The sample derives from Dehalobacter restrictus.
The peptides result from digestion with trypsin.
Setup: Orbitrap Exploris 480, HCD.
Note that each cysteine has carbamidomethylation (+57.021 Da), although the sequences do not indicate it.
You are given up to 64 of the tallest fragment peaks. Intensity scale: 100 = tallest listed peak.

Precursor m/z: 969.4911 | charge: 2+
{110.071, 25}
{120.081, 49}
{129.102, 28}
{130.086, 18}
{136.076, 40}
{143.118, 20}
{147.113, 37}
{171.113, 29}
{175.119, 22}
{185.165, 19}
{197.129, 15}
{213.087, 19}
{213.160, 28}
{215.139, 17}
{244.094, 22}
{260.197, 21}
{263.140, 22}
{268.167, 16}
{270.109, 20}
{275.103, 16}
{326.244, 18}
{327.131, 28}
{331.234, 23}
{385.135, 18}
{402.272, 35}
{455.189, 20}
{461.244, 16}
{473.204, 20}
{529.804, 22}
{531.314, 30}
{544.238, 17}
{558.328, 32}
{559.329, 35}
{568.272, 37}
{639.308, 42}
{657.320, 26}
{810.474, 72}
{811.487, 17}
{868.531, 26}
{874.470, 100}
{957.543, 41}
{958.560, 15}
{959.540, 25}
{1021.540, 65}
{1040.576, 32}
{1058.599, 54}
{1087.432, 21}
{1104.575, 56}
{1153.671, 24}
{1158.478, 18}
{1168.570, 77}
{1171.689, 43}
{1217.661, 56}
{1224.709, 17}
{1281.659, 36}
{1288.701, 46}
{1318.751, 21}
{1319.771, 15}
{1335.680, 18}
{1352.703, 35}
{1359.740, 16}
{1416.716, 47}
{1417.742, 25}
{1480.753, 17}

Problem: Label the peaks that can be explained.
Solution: imm(F) (120.081), y1-18 (129.102), y1-17 (130.086), a2 (143.118), y1 (147.113), b2 (171.113), GEG internal (244.094), y2 (260.197), y3 (331.234), y4 (402.272), PM(+15.99)VE internal (473.204), y5 (531.314), b7-18 (568.272), b8-18 (639.308), b8 (657.320), y8-64 (810.474), y8 (874.470), y9-64 (957.543), y9 (1021.540), y10-64 (1104.575), y10 (1168.570), y11-64 (1217.661), y11 (1281.659), y12-64 (1288.701), y12-17 (1335.680), y12 (1352.703), y13-64 (1359.740), y14 (1480.753)

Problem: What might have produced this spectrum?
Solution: LGEGTGAALM(+15.99)FPM(+15.99)VEAALK [99%]

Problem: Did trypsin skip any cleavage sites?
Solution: The peptide contains none.